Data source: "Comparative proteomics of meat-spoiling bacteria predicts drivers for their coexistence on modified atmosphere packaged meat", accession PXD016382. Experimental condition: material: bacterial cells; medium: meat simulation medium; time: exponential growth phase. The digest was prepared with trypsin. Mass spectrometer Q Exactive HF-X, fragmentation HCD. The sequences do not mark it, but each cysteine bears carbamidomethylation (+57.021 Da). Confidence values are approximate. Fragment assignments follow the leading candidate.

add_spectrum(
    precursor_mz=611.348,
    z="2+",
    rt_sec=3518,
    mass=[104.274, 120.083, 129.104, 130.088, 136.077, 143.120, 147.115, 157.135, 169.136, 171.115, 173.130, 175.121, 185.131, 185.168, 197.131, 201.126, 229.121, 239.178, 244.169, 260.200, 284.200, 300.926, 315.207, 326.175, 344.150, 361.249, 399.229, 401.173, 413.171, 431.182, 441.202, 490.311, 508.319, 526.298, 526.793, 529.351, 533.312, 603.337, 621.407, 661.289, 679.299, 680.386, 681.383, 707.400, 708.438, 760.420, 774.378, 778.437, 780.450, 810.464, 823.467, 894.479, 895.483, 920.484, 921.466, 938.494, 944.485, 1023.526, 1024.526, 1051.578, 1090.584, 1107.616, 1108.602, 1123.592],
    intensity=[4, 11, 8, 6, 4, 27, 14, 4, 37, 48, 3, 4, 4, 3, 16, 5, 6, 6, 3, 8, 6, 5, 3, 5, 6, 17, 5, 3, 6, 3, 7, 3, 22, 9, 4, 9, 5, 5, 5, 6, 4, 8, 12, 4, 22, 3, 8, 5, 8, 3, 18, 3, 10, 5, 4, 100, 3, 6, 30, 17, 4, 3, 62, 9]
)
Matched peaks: 147.115 is y1 | 260.200 is y2 | 361.249 is y3 | 508.319 is y4 | 621.407 is y5 | 708.438 is y6 | 823.467 is y7 | 938.494 is y8 | 1051.578 is y9 | 526.298 is y9++ | 1108.602 is y10 | 171.115 is b2 | 284.200 is b3 | 399.229 is b4 | 129.104 is y1-H2O | 130.088 is y1-NH3 | 490.311 is y4-H2O | 920.484 is y8-H2O | 921.466 is y8-NH3 | 1090.584 is y10-H2O | 944.485 is b9-H2O | 143.120 is a2 | 173.130 is int(SI-CO) | 201.126 is int(SI) | 229.121 is int(LN(+0.98)) | 344.150 is int(LN(+0.98)D) | 401.173 is int(GLN(+0.98)D) | 431.182 is int(LN(+0.98)DS) | 120.083 is imm F
Top hit: IGLN(+0.98)DSIFTIK
Est. probability: 0.99
Not ruled out: nothing close
Modified residues: deamidation on N4; Elemental formula: C56H92N12O18; Share of listed intensity explained: 64%; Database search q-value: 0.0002; Observed mass: 1220.681 Da; Stretches of unproven order: none